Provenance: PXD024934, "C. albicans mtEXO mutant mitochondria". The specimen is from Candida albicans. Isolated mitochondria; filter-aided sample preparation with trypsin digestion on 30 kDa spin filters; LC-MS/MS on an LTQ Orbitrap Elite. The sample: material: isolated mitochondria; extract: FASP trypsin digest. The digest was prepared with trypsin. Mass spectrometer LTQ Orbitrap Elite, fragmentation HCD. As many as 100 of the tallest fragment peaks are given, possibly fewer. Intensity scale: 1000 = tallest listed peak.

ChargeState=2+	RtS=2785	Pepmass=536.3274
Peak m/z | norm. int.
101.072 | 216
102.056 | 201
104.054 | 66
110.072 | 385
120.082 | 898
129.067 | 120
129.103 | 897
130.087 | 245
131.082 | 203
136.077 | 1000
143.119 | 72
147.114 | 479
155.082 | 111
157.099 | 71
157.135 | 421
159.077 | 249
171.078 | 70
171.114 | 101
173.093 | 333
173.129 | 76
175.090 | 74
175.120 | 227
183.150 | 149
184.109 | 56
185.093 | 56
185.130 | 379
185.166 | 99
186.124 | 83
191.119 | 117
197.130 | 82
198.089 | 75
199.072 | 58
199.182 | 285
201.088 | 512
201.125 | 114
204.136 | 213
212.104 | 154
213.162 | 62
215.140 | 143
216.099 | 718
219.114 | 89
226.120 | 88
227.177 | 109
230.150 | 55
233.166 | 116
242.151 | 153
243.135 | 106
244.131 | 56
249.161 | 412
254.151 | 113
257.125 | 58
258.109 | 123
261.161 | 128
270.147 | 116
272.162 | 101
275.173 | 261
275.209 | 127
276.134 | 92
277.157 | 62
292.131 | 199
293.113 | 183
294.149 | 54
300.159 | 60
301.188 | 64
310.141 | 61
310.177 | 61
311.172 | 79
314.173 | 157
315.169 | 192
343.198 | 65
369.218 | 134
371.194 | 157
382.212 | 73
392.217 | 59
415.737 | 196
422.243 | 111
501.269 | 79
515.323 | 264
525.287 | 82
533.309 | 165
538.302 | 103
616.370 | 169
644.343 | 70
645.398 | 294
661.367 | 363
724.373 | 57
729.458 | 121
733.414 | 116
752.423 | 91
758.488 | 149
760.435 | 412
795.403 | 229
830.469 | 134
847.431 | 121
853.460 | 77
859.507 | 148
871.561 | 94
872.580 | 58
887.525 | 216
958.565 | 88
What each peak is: [(147.114, "y(1) +K"), (515.323, "y(5)"), (616.370, "y(6) +T"), (729.458, "y(7) +I"), (887.525, "y(9) +SA"), (958.565, "y(10) +A"), (185.130, "b(2) +IA"), (272.162, "b(3) +S"), (343.198, "b(4) +A"), (129.103, "y(1)-H2O"), (130.087, "y(1)-NH3"), (249.161, "y(5)-H2O^2+"), (254.151, "b(3)-H2O"), (157.135, "a(2)")]
Possible sequences:
- IASAITPTAVK | 99%
Mods: none; Monoisotopic mass: 1070.6336 Da; Precursor mass error: +6.2 ppm; Bond coverage: 7 of 10; Protein match: Elongation factor 3 (CEF3, P25997); Cleavage: one end was not made by the enzyme; Stretches of unproven order: P7-V10